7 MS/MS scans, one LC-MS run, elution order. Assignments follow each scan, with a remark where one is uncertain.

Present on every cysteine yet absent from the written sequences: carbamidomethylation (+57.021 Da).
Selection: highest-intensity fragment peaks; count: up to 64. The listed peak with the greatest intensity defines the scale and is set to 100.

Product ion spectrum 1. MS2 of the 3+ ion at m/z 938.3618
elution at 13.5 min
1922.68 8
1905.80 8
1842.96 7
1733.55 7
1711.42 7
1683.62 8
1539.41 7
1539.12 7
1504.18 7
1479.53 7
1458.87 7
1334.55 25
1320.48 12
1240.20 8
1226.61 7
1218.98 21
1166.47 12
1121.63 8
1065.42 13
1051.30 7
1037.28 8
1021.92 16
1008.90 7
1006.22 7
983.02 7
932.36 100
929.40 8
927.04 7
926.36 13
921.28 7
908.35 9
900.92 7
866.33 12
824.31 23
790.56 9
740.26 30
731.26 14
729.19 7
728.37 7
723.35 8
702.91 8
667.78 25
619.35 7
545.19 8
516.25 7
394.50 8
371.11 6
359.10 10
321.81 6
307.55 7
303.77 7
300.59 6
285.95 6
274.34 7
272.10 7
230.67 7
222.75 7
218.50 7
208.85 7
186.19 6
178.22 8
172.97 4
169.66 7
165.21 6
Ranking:
  ESCPCHPHGQCEPATGACQCQADR	tentative, 60%
Fragment matches:
1922.68 8 "unknown"
1905.80 8 "unknown"
1842.96 7 "unknown"
1733.55 7 "unknown"
1711.42 7 "unknown"
1683.62 8 "unknown"
1539.41 7 "unknown"
1539.12 7 "unknown"
1504.18 7 "unknown"
1479.53 7 "b12"
1458.87 7 "unknown"
1334.55 25 "y12"
1320.48 12 "unknown"
1240.20 8 "unknown"
1226.61 7 "unknown"
1218.98 21 "y21^2+"
1166.47 12 "y10"
1121.63 8 "unknown"
1065.42 13 "y9"
1051.30 7 "unknown"
1037.28 8 "unknown"
1021.92 16 "y18^2+"
1008.90 7 "unknown"
1006.22 7 "unknown"
983.02 7 "unknown"
932.36 100 "prec-H2O^3+"
929.40 8 "unknown"
927.04 7 "unknown"
926.36 13 "unknown"
921.28 7 "unknown"
908.35 9 "unknown"
900.92 7 "unknown"
866.33 12 "b15-NH3^2+"
824.31 23 "b14^2+"
790.56 9 "unknown"
740.26 30 "b12^2+"
731.26 14 "b12-H2O^2+"
729.19 7 "unknown"
728.37 7 "unknown"
723.35 8 "unknown"
702.91 8 "unknown"
667.78 25 "y12^2+"
619.35 7 "unknown"
545.19 8 "unknown"
516.25 7 "unknown"
394.50 8 "unknown"
371.11 6 "unknown"
359.10 10 "b3-H2O"
321.81 6 "unknown"
307.55 7 "unknown"
303.77 7 "unknown"
300.59 6 "unknown"
285.95 6 "unknown"
274.34 7 "unknown"
272.10 7 "unknown"
230.67 7 "unknown"
222.75 7 "unknown"
218.50 7 "unknown"
208.85 7 "unknown"
186.19 6 "unknown"
178.22 8 "unknown"
172.97 4 "unknown"
169.66 7 "unknown"
165.21 6 "unknown"

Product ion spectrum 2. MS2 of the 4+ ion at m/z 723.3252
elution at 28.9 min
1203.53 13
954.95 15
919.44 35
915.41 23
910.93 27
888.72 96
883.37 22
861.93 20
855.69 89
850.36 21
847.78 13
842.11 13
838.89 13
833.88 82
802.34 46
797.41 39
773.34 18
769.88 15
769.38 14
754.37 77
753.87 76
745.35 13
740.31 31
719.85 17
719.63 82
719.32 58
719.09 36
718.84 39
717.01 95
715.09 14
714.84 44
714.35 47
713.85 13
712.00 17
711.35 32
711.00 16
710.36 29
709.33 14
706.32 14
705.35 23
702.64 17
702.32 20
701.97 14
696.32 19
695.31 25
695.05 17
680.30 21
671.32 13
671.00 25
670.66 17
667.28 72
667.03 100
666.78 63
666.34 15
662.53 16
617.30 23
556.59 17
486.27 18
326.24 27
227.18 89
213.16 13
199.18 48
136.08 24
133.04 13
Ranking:
  ILVCSVDNCYCSSVANHGGHQPYPR	confident, 99%
Fragment matches:
1203.53 13 "unknown"
954.95 15 "unknown"
919.44 35 "unknown"
915.41 23 "y16^2+"
910.93 27 "unknown"
888.72 96 "y23^3+"
883.37 22 "unknown"
861.93 20 "unknown"
855.69 89 "y22^3+"
850.36 21 "unknown"
847.78 13 "unknown"
842.11 13 "unknown"
838.89 13 "unknown"
833.88 82 "y15^2+"
802.34 46 "y21^3+"
797.41 39 "y6"
773.34 18 "y20^3+"
769.88 15 "unknown"
769.38 14 "b7-H2O"
754.37 77 "y14^2+ 13C"
753.87 76 "y14^2+"
745.35 13 "y14-NH3^2+"
740.31 31 "y19^3+"
719.85 17 "unknown"
719.63 82 "unknown"
719.32 58 "unknown"
719.09 36 "prec-H2O^4+ 13C"
718.84 39 "prec-H2O^4+"
717.01 95 "unknown"
715.09 14 "unknown"
714.84 44 "unknown"
714.35 47 "unknown"
713.85 13 "unknown"
712.00 17 "unknown"
711.35 32 "unknown"
711.00 16 "unknown"
710.36 29 "y13^2+"
709.33 14 "unknown"
706.32 14 "unknown"
705.35 23 "unknown"
702.64 17 "unknown"
702.32 20 "unknown"
701.97 14 "y18^3+"
696.32 19 "unknown"
695.31 25 "y24^4+ 13C"
695.05 17 "y24^4+"
680.30 21 "unknown"
671.32 13 "unknown"
671.00 25 "unknown"
670.66 17 "unknown"
667.28 72 "unknown"
667.03 100 "unknown"
666.78 63 "unknown"
666.34 15 "unknown"
662.53 16 "unknown"
617.30 23 "y11^2+"
556.59 17 "unknown"
486.27 18 "b4"
326.24 27 "b3"
227.18 89 "b2"
213.16 13 "unknown"
199.18 48 "a2"
136.08 24 "imm(Y)"
133.04 13 "imm(C(cam))"

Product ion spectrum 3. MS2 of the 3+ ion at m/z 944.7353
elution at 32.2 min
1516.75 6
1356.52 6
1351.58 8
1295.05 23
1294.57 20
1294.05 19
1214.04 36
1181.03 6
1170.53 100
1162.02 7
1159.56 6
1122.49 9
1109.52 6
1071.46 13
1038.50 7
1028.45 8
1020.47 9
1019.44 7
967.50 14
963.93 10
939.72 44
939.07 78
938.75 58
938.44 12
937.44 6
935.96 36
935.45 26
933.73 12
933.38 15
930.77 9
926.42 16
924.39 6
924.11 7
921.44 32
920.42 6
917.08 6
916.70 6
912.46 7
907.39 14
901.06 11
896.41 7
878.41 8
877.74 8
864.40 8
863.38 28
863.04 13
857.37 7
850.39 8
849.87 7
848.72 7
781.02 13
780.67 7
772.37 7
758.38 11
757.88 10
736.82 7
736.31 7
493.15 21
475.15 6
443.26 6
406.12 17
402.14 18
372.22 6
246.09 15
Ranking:
  MNCSPTSQIDNIGEEEMDASTTHHK	fairly confident, 90%
Fragment matches:
1516.75 6 "unknown"
1356.52 6 "unknown"
1351.58 8 "unknown"
1295.05 23 "unknown"
1294.57 20 "unknown"
1294.05 19 "y23^2+"
1214.04 36 "y22^2+"
1181.03 6 "unknown"
1170.53 100 "y21^2+"
1162.02 7 "y21-NH3^2+"
1159.56 6 "unknown"
1122.49 9 "unknown"
1109.52 6 "unknown"
1071.46 13 "y19^2+"
1038.50 7 "unknown"
1028.45 8 "unknown"
1020.47 9 "unknown"
1019.44 7 "b9"
967.50 14 "unknown"
963.93 10 "y17^2+"
939.72 44 "unknown"
939.07 78 "prec-NH3^3+"
938.75 58 "unknown"
938.44 12 "unknown"
937.44 6 "unknown"
935.96 36 "unknown"
935.45 26 "unknown"
933.73 12 "unknown"
933.38 15 "unknown"
930.77 9 "unknown"
926.42 16 "unknown"
924.39 6 "unknown"
924.11 7 "unknown"
921.44 32 "unknown"
920.42 6 "unknown"
917.08 6 "unknown"
916.70 6 "unknown"
912.46 7 "unknown"
907.39 14 "y16^2+"
901.06 11 "y24^3+"
896.41 7 "y8"
878.41 8 "y8-H2O"
877.74 8 "unknown"
864.40 8 "unknown"
863.38 28 "unknown"
863.04 13 "y23^3+"
857.37 7 "unknown"
850.39 8 "unknown"
849.87 7 "y15^2+"
848.72 7 "unknown"
781.02 13 "unknown"
780.67 7 "unknown"
772.37 7 "unknown"
758.38 11 "unknown"
757.88 10 "unknown"
736.82 7 "y13^2+ 13C"
736.31 7 "y13^2+"
493.15 21 "b4"
475.15 6 "b4-H2O"
443.26 6 "unknown"
406.12 17 "b3"
402.14 18 "unknown"
372.22 6 "unknown"
246.09 15 "b2"

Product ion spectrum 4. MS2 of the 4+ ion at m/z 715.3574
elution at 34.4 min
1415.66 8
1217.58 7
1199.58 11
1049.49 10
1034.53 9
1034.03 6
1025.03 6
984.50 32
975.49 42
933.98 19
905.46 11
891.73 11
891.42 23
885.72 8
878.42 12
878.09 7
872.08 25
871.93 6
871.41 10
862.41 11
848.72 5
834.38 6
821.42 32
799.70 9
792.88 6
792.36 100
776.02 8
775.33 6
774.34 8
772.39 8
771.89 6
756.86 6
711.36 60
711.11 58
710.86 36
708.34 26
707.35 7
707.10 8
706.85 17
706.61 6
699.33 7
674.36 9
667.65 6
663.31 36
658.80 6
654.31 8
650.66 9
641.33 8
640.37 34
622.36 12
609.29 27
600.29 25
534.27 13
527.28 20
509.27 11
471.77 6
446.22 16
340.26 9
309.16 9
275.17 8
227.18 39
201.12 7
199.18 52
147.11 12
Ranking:
  LILMYHPDKQSTDVPAGTVEECVQK	confident, 99%
Fragment matches:
1415.66 8 "unknown"
1217.58 7 "y11"
1199.58 11 "y11-H2O"
1049.49 10 "y9"
1034.53 9 "b19^2+ 13C"
1034.03 6 "b19^2+"
1025.03 6 "b19-H2O^2+"
984.50 32 "b18^2+"
975.49 42 "b18-H2O^2+"
933.98 19 "b17^2+"
905.46 11 "b16^2+"
891.73 11 "unknown"
891.42 23 "y7"
885.72 8 "unknown"
878.42 12 "y23^3+ 13C"
878.09 7 "y23^3+"
872.08 25 "unknown"
871.93 6 "unknown"
871.41 10 "unknown"
862.41 11 "unknown"
848.72 5 "unknown"
834.38 6 "unknown"
821.42 32 "b14^2+"
799.70 9 "unknown"
792.88 6 "unknown"
792.36 100 "y6"
776.02 8 "unknown"
775.33 6 "y6-NH3"
774.34 8 "y6-H2O"
772.39 8 "b13^2+ 13C"
771.89 6 "b13^2+"
756.86 6 "unknown"
711.36 60 "prec-NH3^4+ 13C"
711.11 58 "prec-NH3^4+"
710.86 36 "prec-H2O^4+"
708.34 26 "unknown"
707.35 7 "unknown"
707.10 8 "unknown"
706.85 17 "unknown"
706.61 6 "unknown"
699.33 7 "unknown"
674.36 9 "unknown"
667.65 6 "unknown"
663.31 36 "y5"
658.80 6 "unknown"
654.31 8 "unknown"
650.66 9 "unknown"
641.33 8 "unknown"
640.37 34 "unknown"
622.36 12 "unknown"
609.29 27 "y11^2+"
600.29 25 "y11-H2O^2+"
534.27 13 "y4"
527.28 20 "unknown"
509.27 11 "unknown"
471.77 6 "unknown"
446.22 16 "y7^2+"
340.26 9 "b3"
309.16 9 "unknown"
275.17 8 "y2"
227.18 39 "b2"
201.12 7 "int TV"
199.18 52 "a2"
147.11 12 "y1"

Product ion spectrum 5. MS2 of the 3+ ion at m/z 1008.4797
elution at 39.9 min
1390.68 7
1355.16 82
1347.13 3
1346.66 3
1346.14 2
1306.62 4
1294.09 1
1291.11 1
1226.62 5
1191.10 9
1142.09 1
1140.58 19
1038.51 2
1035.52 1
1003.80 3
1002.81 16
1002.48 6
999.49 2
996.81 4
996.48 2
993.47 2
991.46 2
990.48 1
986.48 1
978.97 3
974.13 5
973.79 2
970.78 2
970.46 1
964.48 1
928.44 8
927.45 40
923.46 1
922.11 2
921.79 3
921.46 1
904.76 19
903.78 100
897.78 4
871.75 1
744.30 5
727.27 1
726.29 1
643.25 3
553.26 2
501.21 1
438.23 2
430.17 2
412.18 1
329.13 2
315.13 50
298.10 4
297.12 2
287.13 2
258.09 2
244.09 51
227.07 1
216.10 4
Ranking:
  NEAPCATPLICSFGRPVDLEKDDYQK	fairly confident, 90%
Fragment matches:
1390.68 7 "y24^2+"
1355.16 82 "y23^2+"
1347.13 3 "unknown"
1346.66 3 "y23-NH3^2+"
1346.14 2 "y23-H2O^2+"
1306.62 4 "y22^2+"
1294.09 1 "unknown"
1291.11 1 "unknown"
1226.62 5 "y21^2+"
1191.10 9 "y20^2+"
1142.09 1 "unknown"
1140.58 19 "y19^2+"
1038.51 2 "y8"
1035.52 1 "y17^2+"
1003.80 3 "unknown"
1002.81 16 "prec-NH3^3+"
1002.48 6 "prec-H2O^3+"
999.49 2 "unknown"
996.81 4 "unknown"
996.48 2 "unknown"
993.47 2 "b18^2+"
991.46 2 "unknown"
990.48 1 "unknown"
986.48 1 "unknown"
978.97 3 "y16^2+"
974.13 5 "unknown"
973.79 2 "unknown"
970.78 2 "unknown"
970.46 1 "y16-NH3^2+"
964.48 1 "unknown"
928.44 8 "unknown"
927.45 40 "b17-NH3^2+"
923.46 1 "unknown"
922.11 2 "unknown"
921.79 3 "unknown"
921.46 1 "unknown"
904.76 19 "unknown"
903.78 100 "y23^3+"
897.78 4 "unknown"
871.75 1 "unknown"
744.30 5 "b7"
727.27 1 "b7-NH3"
726.29 1 "b7-H2O"
643.25 3 "b6"
553.26 2 "y4"
501.21 1 "unknown"
438.23 2 "y3"
430.17 2 "int PCAT"
412.18 1 "b4"
329.13 2 "int APC"
315.13 50 "b3"
298.10 4 "b3-NH3"
297.12 2 "b3-H2O"
287.13 2 "a3"
258.09 2 "int PC"
244.09 51 "b2"
227.07 1 "b2-NH3"
216.10 4 "a2"

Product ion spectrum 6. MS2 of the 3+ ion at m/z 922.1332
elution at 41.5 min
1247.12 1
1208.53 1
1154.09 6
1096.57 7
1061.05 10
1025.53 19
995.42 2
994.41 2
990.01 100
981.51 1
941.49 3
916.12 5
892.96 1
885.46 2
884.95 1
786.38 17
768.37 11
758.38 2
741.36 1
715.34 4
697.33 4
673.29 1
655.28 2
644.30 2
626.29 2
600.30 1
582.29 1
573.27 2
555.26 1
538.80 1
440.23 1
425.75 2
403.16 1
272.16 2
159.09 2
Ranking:
  GLTWDAAAPPGPAPWEAPEPPQPQRK	fairly confident, 90%
Fragment matches:
1247.12 1 "y23^2+"
1208.53 1 "unknown"
1154.09 6 "y22^2+"
1096.57 7 "y21^2+"
1061.05 10 "y20^2+"
1025.53 19 "y19^2+"
995.42 2 "unknown"
994.41 2 "unknown"
990.01 100 "y18^2+"
981.51 1 "unknown"
941.49 3 "y17^2+"
916.12 5 "unknown"
892.96 1 "y16^2+"
885.46 2 "unknown"
884.95 1 "unknown"
786.38 17 "b8"
768.37 11 "b8-H2O"
758.38 2 "a8"
741.36 1 "unknown"
715.34 4 "b7"
697.33 4 "b7-H2O"
673.29 1 "unknown"
655.28 2 "unknown"
644.30 2 "b6"
626.29 2 "b6-H2O"
600.30 1 "unknown"
582.29 1 "unknown"
573.27 2 "b5"
555.26 1 "b5-H2O"
538.80 1 "y9^2+"
440.23 1 "b4-H2O"
425.75 2 "y7^2+"
403.16 1 "int TWD"
272.16 2 "b3"
159.09 2 "imm(W)"

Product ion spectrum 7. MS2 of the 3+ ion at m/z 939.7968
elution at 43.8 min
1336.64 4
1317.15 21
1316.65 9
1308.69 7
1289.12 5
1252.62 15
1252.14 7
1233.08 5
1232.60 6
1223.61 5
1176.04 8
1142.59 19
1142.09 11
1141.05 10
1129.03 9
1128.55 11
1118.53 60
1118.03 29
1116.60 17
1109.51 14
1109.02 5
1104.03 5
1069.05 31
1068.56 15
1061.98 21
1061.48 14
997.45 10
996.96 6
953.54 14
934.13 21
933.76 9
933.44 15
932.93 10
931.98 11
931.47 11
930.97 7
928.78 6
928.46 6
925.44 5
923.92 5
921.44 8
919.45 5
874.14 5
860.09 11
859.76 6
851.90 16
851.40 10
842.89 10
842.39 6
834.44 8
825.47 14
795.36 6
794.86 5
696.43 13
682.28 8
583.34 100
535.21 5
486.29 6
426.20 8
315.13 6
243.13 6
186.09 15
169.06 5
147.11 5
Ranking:
  GQEGYFPANHVASETLYQELPPEIK	confident, 99%
Fragment matches:
1336.64 4 "unknown"
1317.15 21 "y23^2+ 13C"
1316.65 9 "y23^2+"
1308.69 7 "unknown"
1289.12 5 "unknown"
1252.62 15 "unknown"
1252.14 7 "y22^2+"
1233.08 5 "unknown"
1232.60 6 "unknown"
1223.61 5 "y21^2+"
1176.04 8 "unknown"
1142.59 19 "y20^2+ 13C"
1142.09 11 "y20^2+"
1141.05 10 "unknown"
1129.03 9 "unknown"
1128.55 11 "unknown"
1118.53 60 "b20^2+ 13C"
1118.03 29 "b20^2+"
1116.60 17 "y9"
1109.51 14 "b20-NH3^2+"
1109.02 5 "b20-H2O^2+"
1104.03 5 "unknown"
1069.05 31 "y19^2+ 13C"
1068.56 15 "y19^2+"
1061.98 21 "b19^2+ 13C"
1061.48 14 "b19^2+"
997.45 10 "unknown"
996.96 6 "b18^2+"
953.54 14 "y8"
934.13 21 "prec-NH3^3+"
933.76 9 "unknown"
933.44 15 "b17^2+ 13C"
932.93 10 "b17^2+"
931.98 11 "unknown"
931.47 11 "unknown"
930.97 7 "unknown"
928.78 6 "unknown"
928.46 6 "unknown"
925.44 5 "unknown"
923.92 5 "b17-H2O^2+"
921.44 8 "unknown"
919.45 5 "unknown"
874.14 5 "unknown"
860.09 11 "unknown"
859.76 6 "unknown"
851.90 16 "b16^2+ 13C"
851.40 10 "b16^2+"
842.89 10 "b16-NH3^2+"
842.39 6 "b16-H2O^2+"
834.44 8 "unknown"
825.47 14 "y7"
795.36 6 "b15^2+ 13C"
794.86 5 "b15^2+"
696.43 13 "y6"
682.28 8 "b6"
583.34 100 "y5"
535.21 5 "b5"
486.29 6 "y4"
426.20 8 "unknown"
315.13 6 "b3"
243.13 6 "int EL"
186.09 15 "b2"
169.06 5 "b2-NH3"
147.11 5 "y1"

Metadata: Recorded for this sample: run type: standard. MS/MS fragmentation: HCD. These are synthetic peptides, not a digest.